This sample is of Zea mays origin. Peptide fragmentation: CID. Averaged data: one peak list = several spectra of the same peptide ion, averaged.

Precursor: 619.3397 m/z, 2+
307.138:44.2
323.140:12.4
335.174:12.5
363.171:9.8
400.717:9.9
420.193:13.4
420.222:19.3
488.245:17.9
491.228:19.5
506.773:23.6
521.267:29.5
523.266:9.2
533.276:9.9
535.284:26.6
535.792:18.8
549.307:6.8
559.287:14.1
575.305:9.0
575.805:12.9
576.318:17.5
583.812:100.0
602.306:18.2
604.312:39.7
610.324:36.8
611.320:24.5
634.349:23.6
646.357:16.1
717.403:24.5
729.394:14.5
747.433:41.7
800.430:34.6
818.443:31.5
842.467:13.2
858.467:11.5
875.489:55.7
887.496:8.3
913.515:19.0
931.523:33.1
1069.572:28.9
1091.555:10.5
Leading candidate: APGHQILTIC[Carbamidomethyl]K (0.99)
Modified residues: carbamidomethylation on C10
Monoisotopic mass: 1236.6649 Da
Matched intensity: 87%
Bond coverage: 10 of 10
Explained peaks:
307.138:44.2 y2
323.140:12.4 GHQ internal
335.174:12.5 a4
363.171:9.8 b4
400.717:9.9 b8-H2O^2+
420.193:13.4 PGHQ internal
420.222:19.3 y3
488.245:17.9 LTIC[Carbamidomethyl] internal
491.228:19.5 b5
506.773:23.6 y8^2+
521.267:29.5 y4
523.266:9.2 ?
533.276:9.9 PGHQI internal
535.284:26.6 y9^2+
535.792:18.8 y9^2+ 13C
549.307:6.8 ?
559.287:14.1 ?
575.305:9.0 y10-NH3^2+
575.805:12.9 ?
576.318:17.5 a6
583.812:100.0 y10^2+
602.306:18.2 ?
604.312:39.7 b6
610.324:36.8 precursor-H2O^2+
611.320:24.5 ?
634.349:23.6 y5
646.357:16.1 PGHQIL internal
717.403:24.5 b7
729.394:14.5 ?
747.433:41.7 y6
800.430:34.6 b8-H2O
818.443:31.5 b8
842.467:13.2 ?
858.467:11.5 y7-NH3
875.489:55.7 y7
887.496:8.3 ?
913.515:19.0 b9-H2O
931.523:33.1 b9
1069.572:28.9 y9
1091.555:10.5 b10